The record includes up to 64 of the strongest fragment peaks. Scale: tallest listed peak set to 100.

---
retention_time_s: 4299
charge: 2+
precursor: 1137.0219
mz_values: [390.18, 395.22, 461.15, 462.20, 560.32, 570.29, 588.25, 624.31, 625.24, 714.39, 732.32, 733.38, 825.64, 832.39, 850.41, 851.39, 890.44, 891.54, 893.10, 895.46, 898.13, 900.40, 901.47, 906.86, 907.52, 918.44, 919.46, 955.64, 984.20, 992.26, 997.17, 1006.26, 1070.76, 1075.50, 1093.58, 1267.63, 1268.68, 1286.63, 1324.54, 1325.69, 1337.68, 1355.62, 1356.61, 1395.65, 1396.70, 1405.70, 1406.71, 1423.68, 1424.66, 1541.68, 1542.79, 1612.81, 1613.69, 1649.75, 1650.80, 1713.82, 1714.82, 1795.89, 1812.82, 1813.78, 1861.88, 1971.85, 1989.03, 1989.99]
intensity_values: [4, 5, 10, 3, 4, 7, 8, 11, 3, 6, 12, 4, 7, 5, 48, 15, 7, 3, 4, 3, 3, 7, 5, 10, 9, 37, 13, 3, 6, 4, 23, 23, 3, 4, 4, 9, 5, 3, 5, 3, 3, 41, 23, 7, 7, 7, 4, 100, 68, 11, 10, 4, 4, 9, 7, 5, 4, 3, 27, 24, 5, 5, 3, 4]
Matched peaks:
1423.68	b12
1424.66	b12 iso1
850.41	y7
1355.62	y12
918.44	b7
1812.82	b15
1813.78	b15 iso1
1356.61	y12 iso1
1006.26	b17++
997.17	b17-H2O++
851.39	y7 iso1
919.46	b7 iso1
732.32	b6
1541.68	y13
624.31	y5
906.86	b15++
1542.79	y13 iso1
461.15	y4
1649.75	b14
1267.63	b10
900.40	b7-H2O
890.44	a7
1650.80	b14 iso1
1405.70	b12-H2O
1395.65	a12
714.39	b6-H2O
1268.68	b10 iso1
395.22	b3-H2O
1713.82	y15
832.39	y7-H2O
1971.85	y17-NH3
1324.54	b11
1714.82	y15 iso1
1989.99	y17 iso1
1613.69	y14 iso1
733.38	b6 iso1
1612.81	y14
560.32	b4
1325.69	b11 iso1
1795.89	b15-NH3
1989.03	y17
1337.68	y12-H2O
462.20	y4 iso1
625.24	y5 iso1
Possible sequences: {"HFQFTAWPDHGVPEYPTPF": 0.99}
Modifications: none
Calculated monoisotopic mass: 2272.0378 Da
Mass error: -3.8 ppm
Cleavages seen: 11 of 18
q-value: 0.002
Termini: one end was not made by the enzyme

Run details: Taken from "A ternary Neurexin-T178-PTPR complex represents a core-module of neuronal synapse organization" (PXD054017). Species in the dataset: Mus musculus and Rattus norvegicus. Experimental condition: material: brain membrane fraction; treatment: affinity purification with anti-PTPRS; method: Orbitrap Elite, CID top10. The digesting enzyme was trypsin. Fragmentation used: CID. Fragment tolerance: 0.5 m/z.